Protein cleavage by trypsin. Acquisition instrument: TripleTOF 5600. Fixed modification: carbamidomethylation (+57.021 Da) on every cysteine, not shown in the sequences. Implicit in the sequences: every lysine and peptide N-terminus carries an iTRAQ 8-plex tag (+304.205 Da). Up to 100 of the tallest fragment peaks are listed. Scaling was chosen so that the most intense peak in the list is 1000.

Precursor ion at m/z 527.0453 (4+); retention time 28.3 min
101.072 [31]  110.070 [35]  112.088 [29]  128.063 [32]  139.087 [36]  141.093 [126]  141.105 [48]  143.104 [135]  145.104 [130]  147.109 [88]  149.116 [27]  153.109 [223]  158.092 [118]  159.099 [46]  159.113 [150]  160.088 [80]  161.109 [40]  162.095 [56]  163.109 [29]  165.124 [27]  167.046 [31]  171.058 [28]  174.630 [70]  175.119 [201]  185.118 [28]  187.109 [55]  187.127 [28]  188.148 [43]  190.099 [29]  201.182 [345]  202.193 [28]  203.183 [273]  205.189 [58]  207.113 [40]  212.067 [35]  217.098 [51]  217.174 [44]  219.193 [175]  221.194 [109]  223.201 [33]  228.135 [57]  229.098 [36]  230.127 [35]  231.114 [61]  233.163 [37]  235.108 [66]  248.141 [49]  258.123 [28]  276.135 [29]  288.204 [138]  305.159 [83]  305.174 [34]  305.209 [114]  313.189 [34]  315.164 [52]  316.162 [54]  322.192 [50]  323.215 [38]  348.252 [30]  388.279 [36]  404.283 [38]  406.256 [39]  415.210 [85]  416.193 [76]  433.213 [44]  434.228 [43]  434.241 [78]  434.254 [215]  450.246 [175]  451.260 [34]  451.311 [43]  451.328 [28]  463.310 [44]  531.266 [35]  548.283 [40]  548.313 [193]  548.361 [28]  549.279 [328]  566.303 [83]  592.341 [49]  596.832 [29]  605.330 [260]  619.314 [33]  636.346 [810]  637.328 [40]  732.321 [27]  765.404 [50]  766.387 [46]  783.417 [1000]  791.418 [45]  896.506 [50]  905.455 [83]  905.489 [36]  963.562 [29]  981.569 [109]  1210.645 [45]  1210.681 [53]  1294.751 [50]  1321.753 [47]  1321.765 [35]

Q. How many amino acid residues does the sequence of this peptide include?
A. Residue count: 12.

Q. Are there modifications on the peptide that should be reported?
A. No, there is none to report.

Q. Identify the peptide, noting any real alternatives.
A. EDKNNLFSVQFR
Match probability: 0.99

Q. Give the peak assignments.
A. imm(Q) 101.072 | imm(R-NH3) 112.088 | y1-NH3 158.092 | internal SV-CO 159.113 | y1 175.119 | internal SV 187.109 | internal FS-CO 207.113 | internal FS-H2O 217.098 | internal NL 228.135 | internal FS 235.108 | internal QF-CO 248.141 | internal QF 276.135 | y2-NH3 305.159 | internal SVQ 315.164 | y2 322.192 | a1 406.256 | y3-NH3 433.213 | b1 434.254 | y3 450.246 | b2-H2O 531.266 | b4^2 548.313 | b2 549.279 | b5-NH3^2 596.832 | b5^2 605.330 | y5-NH3 619.314 | y5 636.346 | y6-H2O 765.404 | y6-NH3 766.387 | y6 783.417 | y7 896.506 | b3-H2O 963.562 | b3 981.569